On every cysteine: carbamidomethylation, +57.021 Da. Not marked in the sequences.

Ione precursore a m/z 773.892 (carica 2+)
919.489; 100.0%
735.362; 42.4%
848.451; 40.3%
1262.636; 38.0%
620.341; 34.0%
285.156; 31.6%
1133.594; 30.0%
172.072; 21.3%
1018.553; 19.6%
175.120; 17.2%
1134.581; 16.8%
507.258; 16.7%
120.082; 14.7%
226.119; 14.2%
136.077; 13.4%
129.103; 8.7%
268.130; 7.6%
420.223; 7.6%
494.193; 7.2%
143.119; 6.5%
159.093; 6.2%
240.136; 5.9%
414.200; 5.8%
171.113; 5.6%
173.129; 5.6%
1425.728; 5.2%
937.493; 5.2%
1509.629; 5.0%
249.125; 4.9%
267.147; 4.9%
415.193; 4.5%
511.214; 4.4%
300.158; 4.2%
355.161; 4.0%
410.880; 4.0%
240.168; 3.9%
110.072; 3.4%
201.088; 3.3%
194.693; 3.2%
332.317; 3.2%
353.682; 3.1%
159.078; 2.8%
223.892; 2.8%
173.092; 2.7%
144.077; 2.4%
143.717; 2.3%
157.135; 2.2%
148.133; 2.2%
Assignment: NGLEDVAIDLSSSAR
P(correct): 0.99
Calculated monoisotopic mass: 1545.7635 Da; Intensity explained: 74%; Bond coverage: 11 of 14; Organism: Homo sapiens; Precursor neutral mass: 1545.769 Da
Labelled peaks: y9 = 919.489, y7 = 735.362, y8 = 848.451, y12 = 1262.636, y6 = 620.341, b3 = 285.156, y11 = 1133.594, b2 = 172.072, y10 = 1018.553, y1 = 175.120, y5 = 507.258, b3-17 = 268.130, y4 = 420.223, internal GL-28 = 143.119, b4 = 414.200, internal GL = 171.113, b3-18 = 267.147, b5-18 = 511.214, internal GLE = 300.158, internal SA = 159.078, a2 = 144.077

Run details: The analysed material came from Homo sapiens. Dissociation method: HCD.